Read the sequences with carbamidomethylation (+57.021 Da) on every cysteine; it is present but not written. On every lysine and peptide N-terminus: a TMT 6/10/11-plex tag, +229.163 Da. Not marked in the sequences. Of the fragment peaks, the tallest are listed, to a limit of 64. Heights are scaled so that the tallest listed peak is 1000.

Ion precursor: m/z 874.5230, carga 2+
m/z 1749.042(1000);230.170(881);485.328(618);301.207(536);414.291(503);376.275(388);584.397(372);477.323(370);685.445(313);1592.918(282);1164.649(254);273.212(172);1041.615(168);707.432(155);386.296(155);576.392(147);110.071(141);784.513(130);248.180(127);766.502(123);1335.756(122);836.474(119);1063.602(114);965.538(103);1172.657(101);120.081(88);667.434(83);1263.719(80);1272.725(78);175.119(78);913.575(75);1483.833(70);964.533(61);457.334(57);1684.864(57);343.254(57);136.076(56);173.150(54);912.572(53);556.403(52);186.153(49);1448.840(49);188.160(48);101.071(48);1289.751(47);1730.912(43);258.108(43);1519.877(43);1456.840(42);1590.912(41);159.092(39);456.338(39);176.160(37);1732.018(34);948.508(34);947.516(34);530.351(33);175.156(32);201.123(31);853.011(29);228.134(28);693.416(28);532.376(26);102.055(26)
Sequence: AIAVTVQEMVTK, probability 99%
Molecular formula: C72[13C]8H140N16[15N]2O22S; Monoisotopic mass: 1747.0319 Da; Explained intensity: 67%; Species: Homo sapiens
Matched peaks:
m/z 101.071: Q immonium
m/z 102.055: E immonium
m/z 201.123: int(VT)
m/z 228.134: int(VQ)
m/z 230.170: tag ion
m/z 258.108: int(QE)
m/z 273.212: a1
m/z 301.207: b1
m/z 376.275: y1
m/z 386.296: a2
m/z 414.291: b2
m/z 457.334: a3
m/z 477.323: y2
m/z 485.328: b3
m/z 556.403: a4
m/z 576.392: y3
m/z 584.397: b4
m/z 667.434: b5-H2O
m/z 685.445: b5
m/z 707.432: y4
m/z 766.502: b6-H2O
m/z 784.513: b6
m/z 836.474: y5
m/z 912.572: b7
m/z 947.516: y6-NH3
m/z 964.533: y6
m/z 1041.615: b8
m/z 1063.602: y7
m/z 1164.649: y8
m/z 1172.657: b9
m/z 1263.719: y9

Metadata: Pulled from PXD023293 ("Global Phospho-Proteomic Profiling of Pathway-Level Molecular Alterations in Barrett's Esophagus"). Source organism: Homo sapiens. The sample: material: esophageal biopsy; multiplexed: Barrett's esophagus, paired adjacent normal and non-Barrett's control biopsies. Proteins were digested with trypsin. These spectra were measured on Q Exactive HF-X. The peak lists were processed by MaxQuant, which moves fragments of known charge to their 1+ m/z.